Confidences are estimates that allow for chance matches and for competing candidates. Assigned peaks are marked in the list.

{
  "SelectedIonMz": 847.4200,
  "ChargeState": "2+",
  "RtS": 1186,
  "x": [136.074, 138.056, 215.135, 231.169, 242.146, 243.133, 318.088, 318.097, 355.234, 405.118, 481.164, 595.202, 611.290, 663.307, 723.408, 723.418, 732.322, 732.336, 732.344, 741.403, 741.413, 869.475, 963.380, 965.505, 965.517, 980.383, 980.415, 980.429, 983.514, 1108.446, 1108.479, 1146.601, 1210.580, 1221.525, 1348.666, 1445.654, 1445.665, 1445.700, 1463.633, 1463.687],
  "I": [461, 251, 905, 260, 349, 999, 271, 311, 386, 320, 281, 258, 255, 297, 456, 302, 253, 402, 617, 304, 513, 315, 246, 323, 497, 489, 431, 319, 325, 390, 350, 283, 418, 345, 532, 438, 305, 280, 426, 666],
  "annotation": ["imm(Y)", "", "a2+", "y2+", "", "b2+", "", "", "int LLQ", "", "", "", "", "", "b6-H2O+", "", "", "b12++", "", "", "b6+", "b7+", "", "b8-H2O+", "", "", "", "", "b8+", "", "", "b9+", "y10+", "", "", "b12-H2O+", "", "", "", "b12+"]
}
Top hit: ELLQKEQNYSDDVL, 0.99
Modifications: none
Molecular formula: C73H116N18O28
Precursor mass error: +2.8 ppm
Intensity explained: 45%
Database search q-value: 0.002
Protein match: Amyloid-beta precursor protein (APP, P05067)
Protein positions: 564-577
Order taken from the database: E1-L2, L3-Q4, K5-E6, S10-D12, V13-L14

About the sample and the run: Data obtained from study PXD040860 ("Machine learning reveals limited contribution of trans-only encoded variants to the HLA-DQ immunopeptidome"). Species of origin: Homo sapiens. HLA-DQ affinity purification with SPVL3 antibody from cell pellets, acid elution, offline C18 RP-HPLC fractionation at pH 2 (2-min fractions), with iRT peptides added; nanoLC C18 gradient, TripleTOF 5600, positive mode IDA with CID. Conditions of this sample: run type: fraction series; material: HLA-homozygous B lymphoblastoid cells; medium: RPMI with 15% fetal bovine serum and sodium pyruvate; extract: HLA-DQ-bound peptides (SPVL3 antibody affinity eluate); fraction: RP-HPLC fraction 21. No protease was added before measurement. The instrument was TripleTOF 5600.